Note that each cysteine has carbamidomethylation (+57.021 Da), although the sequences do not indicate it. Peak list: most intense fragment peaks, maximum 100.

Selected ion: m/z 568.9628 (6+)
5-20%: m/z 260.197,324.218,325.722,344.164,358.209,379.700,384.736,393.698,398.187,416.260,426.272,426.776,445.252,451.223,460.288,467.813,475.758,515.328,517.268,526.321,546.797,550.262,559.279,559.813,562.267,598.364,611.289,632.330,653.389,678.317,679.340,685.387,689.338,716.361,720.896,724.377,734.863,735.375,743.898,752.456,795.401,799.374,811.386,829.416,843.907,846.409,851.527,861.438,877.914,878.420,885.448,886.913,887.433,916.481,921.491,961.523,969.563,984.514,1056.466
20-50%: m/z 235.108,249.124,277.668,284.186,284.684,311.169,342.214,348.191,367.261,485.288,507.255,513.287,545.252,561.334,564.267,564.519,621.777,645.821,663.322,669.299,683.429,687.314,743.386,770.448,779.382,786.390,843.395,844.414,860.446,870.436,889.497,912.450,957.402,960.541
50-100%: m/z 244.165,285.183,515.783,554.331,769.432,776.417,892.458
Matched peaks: y2 244.17; y3 358.21; y5 554.33; y5^2 277.67; y6 653.39; y7 752.46; y8 851.53; y8^2 426.27; y13^2 720.90; y14^2 769.43; y14^3 513.29; y18^2 984.51; b3 398.19; b4 545.25; b14^2 843.40; b15^2 886.91; b15-H2O^2 877.91; b15-NH3^2 878.42; PVN internal 311.17; PDTVH internal 550.26; y8^2 isotope 426.78
Best hit: IM[+15.9949]HFPTWVDLKGEDSVPDTVHHVVVPVNPK
Conf.: high, 90%
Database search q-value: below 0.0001 | Precursor neutral mass: 3407.733 Da | Stretches of unproven order: I1-H3, P5-G12, E13-D14, D18-H22, P26-V27, P29-K30

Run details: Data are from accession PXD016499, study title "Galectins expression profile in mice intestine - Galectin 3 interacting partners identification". The sample is from Mus musculus. Experimental condition: strain: C57BL/6; material: jejunum enterocytes. The proteins were cleaved with trypsin. The fragmentation method was HCD.